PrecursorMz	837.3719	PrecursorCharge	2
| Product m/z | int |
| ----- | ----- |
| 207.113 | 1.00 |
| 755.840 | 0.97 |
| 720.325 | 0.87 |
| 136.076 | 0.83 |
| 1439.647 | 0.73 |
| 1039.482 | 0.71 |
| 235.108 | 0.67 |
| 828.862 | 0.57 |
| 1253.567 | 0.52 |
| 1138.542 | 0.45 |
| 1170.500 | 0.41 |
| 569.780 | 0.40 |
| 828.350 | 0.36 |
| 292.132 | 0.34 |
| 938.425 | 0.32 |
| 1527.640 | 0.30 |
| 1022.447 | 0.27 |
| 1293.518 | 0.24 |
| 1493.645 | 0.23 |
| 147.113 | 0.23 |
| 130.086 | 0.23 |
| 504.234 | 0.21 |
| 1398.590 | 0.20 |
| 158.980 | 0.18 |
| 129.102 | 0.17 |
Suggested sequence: YAGEDVTYRDNNEK (very high)
Elemental formula: C70H104N20O28 | Bonds covered: 10 of 13 | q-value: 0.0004 | Taxon: Eubacterium maltosivorans
Marked peaks:
mz,ion
207.113,a2
755.840,y13 2+
720.325,y12 2+
136.076,immonium Y
1439.647,y12
1039.482,y8
235.108,b2
828.862,precursor-NH3 2+
1253.567,y10
1138.542,y9
1170.500,b10
569.780,y9 2+
292.132,b3
938.425,y7
1527.640,b13
1022.447,y8-NH3
1493.645,y13-NH3
147.113,y1
130.086,y1-NH3
504.234,y4
1398.590,b12
129.102,y1-H2O

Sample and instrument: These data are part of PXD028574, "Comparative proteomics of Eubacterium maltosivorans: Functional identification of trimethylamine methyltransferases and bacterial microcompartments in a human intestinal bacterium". Sample from Eubacterium maltosivorans. Conditions of this sample: material: cells; medium: basal medium with 2.5 g/L peptone and 2.5 g/L yeast extract; treatment: betaine; dose: 20 mM; time: late exponential phase. Digestion protease: trypsin. Instrument used: Orbitrap Exploris 480. Fragmentation used: HCD.